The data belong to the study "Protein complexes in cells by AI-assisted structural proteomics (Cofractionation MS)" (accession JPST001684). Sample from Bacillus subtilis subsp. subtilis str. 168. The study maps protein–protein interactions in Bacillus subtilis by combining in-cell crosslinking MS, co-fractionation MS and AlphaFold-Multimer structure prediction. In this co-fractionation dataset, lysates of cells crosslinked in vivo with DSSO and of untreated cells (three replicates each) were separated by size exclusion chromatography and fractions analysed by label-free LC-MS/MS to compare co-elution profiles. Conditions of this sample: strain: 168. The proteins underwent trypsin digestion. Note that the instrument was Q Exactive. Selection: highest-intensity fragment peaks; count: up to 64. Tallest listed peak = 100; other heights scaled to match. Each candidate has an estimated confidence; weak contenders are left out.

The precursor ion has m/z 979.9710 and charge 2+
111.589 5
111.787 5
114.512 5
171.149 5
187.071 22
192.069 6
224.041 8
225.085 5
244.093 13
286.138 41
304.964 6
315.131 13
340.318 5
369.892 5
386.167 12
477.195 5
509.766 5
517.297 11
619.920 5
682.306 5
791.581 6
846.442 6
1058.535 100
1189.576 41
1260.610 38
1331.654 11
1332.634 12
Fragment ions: nothing assigned
Peptide: no peptide assigned
Measured neutral mass: 1957.927 Da